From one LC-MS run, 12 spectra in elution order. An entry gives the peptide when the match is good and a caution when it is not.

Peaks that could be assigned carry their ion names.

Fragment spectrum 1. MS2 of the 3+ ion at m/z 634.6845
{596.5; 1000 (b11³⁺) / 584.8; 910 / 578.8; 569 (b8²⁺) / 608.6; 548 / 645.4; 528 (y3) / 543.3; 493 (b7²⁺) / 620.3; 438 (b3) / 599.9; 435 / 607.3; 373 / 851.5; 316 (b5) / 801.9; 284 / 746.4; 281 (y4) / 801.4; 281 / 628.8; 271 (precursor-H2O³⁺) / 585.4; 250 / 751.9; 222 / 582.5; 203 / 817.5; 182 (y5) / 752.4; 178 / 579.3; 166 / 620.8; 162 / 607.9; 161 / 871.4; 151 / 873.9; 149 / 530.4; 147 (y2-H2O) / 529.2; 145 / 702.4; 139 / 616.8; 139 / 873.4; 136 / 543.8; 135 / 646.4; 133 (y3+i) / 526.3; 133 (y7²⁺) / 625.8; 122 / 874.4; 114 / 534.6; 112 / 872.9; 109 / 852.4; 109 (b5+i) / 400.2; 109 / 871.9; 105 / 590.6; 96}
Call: [TMTpro]-DVTC[Carbamidomethyl]APHATPK[TMTpro]P (probable, 90%)

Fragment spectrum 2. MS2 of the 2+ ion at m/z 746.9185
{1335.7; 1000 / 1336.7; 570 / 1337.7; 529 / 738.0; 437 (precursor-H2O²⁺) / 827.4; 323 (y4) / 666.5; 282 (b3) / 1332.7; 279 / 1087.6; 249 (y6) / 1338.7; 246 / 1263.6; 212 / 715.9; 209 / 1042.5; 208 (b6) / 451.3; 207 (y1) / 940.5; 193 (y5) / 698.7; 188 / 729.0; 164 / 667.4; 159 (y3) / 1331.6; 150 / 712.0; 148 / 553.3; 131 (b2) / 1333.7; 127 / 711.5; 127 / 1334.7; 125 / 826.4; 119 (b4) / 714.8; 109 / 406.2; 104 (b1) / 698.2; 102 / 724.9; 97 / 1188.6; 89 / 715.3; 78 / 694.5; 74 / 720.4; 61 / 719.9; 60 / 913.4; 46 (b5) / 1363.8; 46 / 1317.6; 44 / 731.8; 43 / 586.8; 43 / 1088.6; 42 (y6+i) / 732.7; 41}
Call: [TMTpro]-TFIC[Carbamidomethyl]SEK[TMTpro] (secure, 99%)

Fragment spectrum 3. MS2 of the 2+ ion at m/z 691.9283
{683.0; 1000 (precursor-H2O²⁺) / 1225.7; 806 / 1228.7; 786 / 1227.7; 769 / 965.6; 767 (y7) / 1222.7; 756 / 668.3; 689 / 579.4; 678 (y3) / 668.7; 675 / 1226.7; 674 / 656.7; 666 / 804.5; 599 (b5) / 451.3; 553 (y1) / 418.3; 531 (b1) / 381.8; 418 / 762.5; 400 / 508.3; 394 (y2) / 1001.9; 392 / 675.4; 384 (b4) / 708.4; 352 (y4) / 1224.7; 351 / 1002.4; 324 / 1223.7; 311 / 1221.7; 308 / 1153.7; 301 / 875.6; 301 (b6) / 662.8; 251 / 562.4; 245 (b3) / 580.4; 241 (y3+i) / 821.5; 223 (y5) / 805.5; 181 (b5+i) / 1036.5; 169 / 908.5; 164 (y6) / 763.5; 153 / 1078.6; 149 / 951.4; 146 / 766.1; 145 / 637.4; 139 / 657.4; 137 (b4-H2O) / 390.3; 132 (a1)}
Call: [TMTpro]-LGSLEAGK[TMTpro] (uncertain, 50%); or [TMTpro]-IGSLEAGK[TMTpro] (uncertain, 50%)

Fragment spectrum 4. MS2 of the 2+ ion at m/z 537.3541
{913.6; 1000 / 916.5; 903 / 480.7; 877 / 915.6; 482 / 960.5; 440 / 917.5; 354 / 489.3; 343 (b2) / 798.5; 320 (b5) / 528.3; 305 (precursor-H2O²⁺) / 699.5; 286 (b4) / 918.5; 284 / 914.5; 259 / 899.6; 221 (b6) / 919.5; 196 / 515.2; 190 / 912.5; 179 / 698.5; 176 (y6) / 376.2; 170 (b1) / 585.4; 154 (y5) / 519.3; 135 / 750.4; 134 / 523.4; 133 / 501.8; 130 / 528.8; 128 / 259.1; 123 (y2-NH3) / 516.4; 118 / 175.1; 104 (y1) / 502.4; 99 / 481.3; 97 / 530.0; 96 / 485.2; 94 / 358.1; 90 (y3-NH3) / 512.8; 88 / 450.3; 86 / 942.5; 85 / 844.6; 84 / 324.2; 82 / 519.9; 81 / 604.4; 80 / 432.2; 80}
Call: [TMTpro]-ALPIVTR (secure, 99%)

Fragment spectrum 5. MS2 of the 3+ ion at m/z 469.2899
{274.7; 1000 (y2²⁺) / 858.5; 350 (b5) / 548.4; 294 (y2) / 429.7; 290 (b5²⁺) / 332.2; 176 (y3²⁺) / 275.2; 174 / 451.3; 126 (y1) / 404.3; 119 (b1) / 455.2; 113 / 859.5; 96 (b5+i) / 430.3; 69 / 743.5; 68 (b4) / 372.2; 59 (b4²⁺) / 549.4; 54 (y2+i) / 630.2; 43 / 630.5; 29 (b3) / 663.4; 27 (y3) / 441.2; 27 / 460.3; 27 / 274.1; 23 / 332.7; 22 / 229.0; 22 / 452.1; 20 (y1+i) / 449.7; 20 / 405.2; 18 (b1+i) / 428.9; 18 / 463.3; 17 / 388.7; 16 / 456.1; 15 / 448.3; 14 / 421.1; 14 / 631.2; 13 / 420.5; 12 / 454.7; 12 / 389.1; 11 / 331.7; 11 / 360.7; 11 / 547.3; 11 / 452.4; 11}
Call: [TMTpro]-VPELDPK[TMTpro] (secure, 99%)

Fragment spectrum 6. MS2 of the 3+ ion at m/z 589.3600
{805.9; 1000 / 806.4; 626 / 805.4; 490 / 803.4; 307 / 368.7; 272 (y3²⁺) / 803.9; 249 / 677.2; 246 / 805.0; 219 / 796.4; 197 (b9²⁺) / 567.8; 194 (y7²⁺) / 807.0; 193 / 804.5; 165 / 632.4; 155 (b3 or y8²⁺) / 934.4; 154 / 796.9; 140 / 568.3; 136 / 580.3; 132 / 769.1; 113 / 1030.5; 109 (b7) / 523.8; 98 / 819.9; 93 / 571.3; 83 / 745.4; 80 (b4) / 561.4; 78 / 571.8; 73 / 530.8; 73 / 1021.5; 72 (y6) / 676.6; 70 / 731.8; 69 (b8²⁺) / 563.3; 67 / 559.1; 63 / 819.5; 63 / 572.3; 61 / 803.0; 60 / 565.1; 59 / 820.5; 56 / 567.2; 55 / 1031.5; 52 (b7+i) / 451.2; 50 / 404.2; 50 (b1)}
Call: [TMTpro]-VVELIGDK[TMTpro]ER (probable, 90%)

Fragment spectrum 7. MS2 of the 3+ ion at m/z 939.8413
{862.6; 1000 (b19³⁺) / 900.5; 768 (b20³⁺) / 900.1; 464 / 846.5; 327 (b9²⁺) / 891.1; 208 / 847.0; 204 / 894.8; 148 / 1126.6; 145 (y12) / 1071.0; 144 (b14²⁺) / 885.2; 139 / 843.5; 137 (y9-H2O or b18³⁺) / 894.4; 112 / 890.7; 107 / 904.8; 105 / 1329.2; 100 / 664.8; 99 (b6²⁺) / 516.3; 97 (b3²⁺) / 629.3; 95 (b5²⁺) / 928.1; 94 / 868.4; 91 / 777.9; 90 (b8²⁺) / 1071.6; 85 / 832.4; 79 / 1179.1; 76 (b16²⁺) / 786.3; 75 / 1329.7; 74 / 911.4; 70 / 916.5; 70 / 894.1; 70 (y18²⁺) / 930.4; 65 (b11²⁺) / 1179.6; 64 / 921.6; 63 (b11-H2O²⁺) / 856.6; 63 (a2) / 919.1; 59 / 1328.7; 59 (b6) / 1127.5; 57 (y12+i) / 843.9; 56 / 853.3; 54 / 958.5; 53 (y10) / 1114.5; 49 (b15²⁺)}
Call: [TMTpro]-K[TMTpro]FFPEAPEHPAPALSEGNGLT (secure, 99%)

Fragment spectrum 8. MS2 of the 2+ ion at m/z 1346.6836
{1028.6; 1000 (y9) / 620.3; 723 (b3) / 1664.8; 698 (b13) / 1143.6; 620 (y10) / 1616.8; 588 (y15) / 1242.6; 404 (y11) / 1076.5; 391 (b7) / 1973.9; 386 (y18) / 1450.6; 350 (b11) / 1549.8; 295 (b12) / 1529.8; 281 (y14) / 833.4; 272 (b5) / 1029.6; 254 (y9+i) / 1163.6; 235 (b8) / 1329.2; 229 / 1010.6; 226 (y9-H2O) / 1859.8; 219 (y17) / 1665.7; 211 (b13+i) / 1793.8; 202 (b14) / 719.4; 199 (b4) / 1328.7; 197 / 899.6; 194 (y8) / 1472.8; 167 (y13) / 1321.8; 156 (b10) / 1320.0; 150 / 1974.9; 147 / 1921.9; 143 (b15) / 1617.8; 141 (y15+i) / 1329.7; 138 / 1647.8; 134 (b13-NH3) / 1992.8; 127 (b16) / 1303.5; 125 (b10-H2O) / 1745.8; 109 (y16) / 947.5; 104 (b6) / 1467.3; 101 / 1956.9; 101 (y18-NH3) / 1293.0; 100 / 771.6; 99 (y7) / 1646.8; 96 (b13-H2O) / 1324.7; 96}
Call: [TMTpro]-SIDVNNESGTEVDEQAILDIAR (secure, 99%)

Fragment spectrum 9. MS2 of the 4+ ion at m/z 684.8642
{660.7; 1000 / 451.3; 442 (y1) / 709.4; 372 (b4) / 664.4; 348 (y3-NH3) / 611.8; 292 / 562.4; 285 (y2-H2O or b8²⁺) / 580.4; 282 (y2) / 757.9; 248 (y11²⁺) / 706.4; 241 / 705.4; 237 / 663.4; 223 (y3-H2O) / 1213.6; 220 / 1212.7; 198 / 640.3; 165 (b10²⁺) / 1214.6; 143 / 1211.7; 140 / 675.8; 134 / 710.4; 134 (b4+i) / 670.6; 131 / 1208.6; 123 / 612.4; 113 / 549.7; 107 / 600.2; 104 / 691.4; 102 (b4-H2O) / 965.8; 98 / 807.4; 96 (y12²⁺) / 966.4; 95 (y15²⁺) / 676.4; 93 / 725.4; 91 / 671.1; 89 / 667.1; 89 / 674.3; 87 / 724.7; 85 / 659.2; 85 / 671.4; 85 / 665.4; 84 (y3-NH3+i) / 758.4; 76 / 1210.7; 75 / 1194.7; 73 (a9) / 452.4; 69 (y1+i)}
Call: [TMTpro]-LFGSPPGYVGYEEGGQLTEK[TMTpro] (probable, 90%)

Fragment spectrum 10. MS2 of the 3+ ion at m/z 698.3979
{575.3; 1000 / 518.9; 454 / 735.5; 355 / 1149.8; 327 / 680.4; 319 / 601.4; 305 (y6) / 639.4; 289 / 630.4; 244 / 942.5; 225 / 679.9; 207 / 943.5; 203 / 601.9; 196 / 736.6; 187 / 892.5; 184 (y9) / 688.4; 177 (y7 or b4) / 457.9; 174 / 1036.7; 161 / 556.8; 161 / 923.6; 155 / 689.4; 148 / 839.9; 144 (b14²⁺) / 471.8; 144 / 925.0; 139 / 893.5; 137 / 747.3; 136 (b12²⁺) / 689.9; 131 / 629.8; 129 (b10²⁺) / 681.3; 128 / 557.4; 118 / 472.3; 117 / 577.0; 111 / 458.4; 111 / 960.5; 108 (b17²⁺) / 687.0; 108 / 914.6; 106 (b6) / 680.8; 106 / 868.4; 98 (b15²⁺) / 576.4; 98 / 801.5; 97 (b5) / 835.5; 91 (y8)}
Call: [TMTpro]-QLAALISEAGFSNAGLAR (probable, 90%)

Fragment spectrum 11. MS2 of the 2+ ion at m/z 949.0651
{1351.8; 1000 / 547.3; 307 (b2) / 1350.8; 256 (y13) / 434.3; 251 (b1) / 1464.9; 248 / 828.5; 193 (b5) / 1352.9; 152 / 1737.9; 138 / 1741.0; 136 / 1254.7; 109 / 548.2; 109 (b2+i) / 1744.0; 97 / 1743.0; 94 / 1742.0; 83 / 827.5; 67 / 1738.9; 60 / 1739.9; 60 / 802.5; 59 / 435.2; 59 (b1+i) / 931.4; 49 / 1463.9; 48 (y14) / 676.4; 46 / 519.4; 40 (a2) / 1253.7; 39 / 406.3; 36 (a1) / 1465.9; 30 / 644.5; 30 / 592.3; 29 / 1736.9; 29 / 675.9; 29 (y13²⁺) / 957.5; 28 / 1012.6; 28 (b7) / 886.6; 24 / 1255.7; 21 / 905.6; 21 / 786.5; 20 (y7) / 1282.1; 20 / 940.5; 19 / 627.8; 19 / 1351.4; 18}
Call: [TMTpro]-ELPPSLAVAAWLLGR (secure, 99%)

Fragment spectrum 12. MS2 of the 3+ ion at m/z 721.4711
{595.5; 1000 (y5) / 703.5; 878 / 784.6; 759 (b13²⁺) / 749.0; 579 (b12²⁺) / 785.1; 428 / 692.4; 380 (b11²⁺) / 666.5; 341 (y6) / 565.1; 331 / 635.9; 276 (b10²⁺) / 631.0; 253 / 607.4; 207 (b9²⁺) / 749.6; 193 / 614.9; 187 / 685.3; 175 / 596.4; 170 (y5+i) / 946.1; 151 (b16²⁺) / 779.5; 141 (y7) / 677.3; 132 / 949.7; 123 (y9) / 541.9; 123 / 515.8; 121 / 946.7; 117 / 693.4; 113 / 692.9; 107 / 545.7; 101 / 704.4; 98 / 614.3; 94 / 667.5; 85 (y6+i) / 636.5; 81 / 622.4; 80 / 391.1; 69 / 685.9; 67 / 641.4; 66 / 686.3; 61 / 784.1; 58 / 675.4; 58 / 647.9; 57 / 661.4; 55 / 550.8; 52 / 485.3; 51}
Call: [TMTpro]-VIIVNGSLIGLIAPLLPR (uncertain, 60%); or another sequence or form (uncertain, 40%)

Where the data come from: The biological material was derived from Streptomyces formicae. Sample conditions: material: whole-cell biomass; medium: SFM agar; time: 5 days growth. Proteolytic enzyme: trypsin. Recorded with CID fragmentation (instrument: Orbitrap Eclipse). Expect fragment mass errors of up to 0.5 m/z.